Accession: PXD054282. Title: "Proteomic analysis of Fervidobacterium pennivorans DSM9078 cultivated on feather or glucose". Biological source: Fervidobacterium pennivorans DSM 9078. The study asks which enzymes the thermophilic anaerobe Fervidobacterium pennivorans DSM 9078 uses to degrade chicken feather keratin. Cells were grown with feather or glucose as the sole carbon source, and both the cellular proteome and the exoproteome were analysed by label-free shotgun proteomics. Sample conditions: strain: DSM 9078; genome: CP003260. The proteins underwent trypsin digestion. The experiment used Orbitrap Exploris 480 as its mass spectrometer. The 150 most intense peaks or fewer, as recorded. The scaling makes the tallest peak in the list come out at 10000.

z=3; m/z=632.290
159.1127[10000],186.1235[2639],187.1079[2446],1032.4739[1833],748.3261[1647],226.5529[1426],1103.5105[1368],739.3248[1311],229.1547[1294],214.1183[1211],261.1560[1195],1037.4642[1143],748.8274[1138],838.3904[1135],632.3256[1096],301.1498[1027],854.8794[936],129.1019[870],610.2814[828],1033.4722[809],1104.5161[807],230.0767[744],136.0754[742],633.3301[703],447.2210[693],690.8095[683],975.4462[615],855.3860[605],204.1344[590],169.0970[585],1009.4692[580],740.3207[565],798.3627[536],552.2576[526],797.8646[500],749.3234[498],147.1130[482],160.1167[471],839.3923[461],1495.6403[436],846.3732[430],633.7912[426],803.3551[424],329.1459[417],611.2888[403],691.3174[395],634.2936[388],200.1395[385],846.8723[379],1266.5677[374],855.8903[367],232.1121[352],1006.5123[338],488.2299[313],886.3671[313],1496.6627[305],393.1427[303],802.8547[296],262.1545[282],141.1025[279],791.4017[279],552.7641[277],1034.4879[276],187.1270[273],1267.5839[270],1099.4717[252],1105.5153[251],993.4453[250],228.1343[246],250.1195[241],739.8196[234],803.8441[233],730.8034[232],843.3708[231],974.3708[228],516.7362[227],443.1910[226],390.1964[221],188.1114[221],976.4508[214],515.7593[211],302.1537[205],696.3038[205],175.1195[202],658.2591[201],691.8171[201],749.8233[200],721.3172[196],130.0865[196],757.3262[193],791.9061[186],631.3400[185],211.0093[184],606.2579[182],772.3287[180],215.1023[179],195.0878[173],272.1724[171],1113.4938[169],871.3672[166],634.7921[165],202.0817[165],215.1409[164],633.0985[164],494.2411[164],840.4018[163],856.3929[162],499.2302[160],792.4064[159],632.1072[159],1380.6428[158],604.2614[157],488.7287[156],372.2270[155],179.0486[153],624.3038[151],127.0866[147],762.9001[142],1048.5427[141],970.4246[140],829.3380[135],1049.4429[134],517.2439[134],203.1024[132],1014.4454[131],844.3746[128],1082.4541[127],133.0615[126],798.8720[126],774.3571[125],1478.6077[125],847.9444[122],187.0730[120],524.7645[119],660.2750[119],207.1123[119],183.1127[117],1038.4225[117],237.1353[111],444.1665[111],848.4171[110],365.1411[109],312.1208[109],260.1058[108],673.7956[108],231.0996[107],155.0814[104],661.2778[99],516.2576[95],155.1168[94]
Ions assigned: 147.1130 = y1, 204.1344 = y2, 261.1560 = y3, 390.1964 = y4, 447.2210 = y5, 610.2814 = y6, 739.3248 = y7, 838.3904 = y8, 975.4462 = y9, 488.2299 = y9^2, 1032.4739 = y10, 516.7362 = y10^2, 1103.5105 = y11, 552.2576 = y11^2, 1266.5677 = y12, 690.8095 = y13^2, 1495.6403 = y14, 748.3261 = y14^2, 797.8646 = y15^2, 854.8794 = y16^2, 187.1079 = b2, 301.1498 = b3, 846.3732 = b16^2, 129.1019 = y1-H2O, 130.0865 = y1-NH3, 186.1235 = y2-H2O, 721.3172 = y7-H2O, 1478.6077 = y14-NH3, 169.0970 = b2-H2O, 159.1127 = a2, 187.0730 = int(GE), 195.0878 = int(GH), 202.0817 = int(DN-CO), 214.1183 = int(VN), 215.1023 = int(VD), 230.0767 = int(DN), 237.1353 = int(HV), 329.1459 = int(NVD), 393.1427 = int(DNY), 443.1910 = int(NVDN), 136.0754 = imm. Y, 160.1167 = a2 13C, 187.1270 = y2-H2O 13C, 188.1114 = b2 13C, 302.1537 = b3 13C, 488.7287 = y9^2 13C, 552.7641 = y11^2 13C, 611.2888 = y6 13C, 691.3174 = y13^2 13C, 691.8171 = y13^2 13C2, 748.8274 = y14^2 13C, 749.3234 = y14^2 13C2, 749.8233 = y14^2 13C3, 798.3627 = y15^2 13C, 839.3923 = y8 13C, 840.4018 = y8 13C2, 846.8723 = b16^2 13C, 855.3860 = y16^2 13C, 855.8903 = y16^2 13C2, 856.3929 = y16^2 13C3, 976.4508 = y9 13C, 1033.4722 = y10 13C, 1104.5161 = y11 13C, 1105.5153 = y11 13C2
Peptide: SVNVDNYAGHVEYGEGGK
Assignment confidence: near certain
Elemental formula: C81H119N23O30
Calculated mass: 1893.8493 Da
Share of listed intensity explained: 69%
Bonds covered: 16 of 17
Protein: Dipeptidase, putative (Ferpe_1227, H9UCS2)
Residues: 64-81
Neutral mass: 1893.848 Da
Order not fixed by the main ion series: S1-V2